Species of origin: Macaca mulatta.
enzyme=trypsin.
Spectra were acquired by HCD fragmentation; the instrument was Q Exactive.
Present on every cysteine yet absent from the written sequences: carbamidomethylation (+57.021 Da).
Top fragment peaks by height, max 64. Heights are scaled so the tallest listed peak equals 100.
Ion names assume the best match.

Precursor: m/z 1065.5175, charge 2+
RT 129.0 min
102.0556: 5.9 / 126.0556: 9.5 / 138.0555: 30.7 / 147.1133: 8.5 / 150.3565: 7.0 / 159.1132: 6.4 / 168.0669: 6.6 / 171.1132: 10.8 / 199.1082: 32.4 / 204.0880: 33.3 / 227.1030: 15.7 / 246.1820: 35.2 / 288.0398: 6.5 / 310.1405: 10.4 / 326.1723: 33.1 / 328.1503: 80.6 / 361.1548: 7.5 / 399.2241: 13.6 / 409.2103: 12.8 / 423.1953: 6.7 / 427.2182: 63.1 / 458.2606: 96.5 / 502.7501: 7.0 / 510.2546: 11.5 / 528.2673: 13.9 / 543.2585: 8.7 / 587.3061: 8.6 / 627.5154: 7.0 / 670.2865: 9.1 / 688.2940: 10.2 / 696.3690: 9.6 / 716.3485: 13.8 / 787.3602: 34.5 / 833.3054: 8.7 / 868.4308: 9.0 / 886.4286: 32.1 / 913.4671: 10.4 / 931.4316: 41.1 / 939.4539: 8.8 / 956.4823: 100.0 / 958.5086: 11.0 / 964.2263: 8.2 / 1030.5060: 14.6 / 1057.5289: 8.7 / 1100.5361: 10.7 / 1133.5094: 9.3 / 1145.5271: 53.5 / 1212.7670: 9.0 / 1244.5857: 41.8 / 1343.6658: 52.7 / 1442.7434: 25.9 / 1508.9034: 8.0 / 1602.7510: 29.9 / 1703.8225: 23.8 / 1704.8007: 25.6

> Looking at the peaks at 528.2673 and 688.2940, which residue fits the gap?
Difference 160.0267, in line with cysteine (C) with carbamidomethylation (residue mass 160.0306).

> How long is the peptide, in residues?
The peptide has 19 residues.

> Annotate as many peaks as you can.
mz,ion
147.11,y1 +K
246.18,y2 +V
458.26,y4 +PD
587.31,y5 +E
716.35,y6 +E
931.43,y8 +SQ
1030.51,y9 +V
1145.53,y10 +D
1244.59,y11 +V
1343.67,y12 +V
1442.74,y13 +V
1602.75,y14 +C
1703.82,y15 +T
199.11,b2 +TP
328.15,b3 +E
427.22,b4 +V
528.27,b5 +T
688.29,b6 +C
787.36,b7 +V
886.43,b8 +V
1100.54,b10 +VD
310.14,b3-18
409.21,b4-18
510.25,b5-18
670.29,b6-18
868.43,b8-18
171.11,a2
399.22,a4
227.10,internal-PE
326.17,internal-PEV
361.15,internal-VTC
102.06,imm(E)

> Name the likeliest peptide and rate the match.
TPEVTCVVVDVSQEEPDVK (very strong)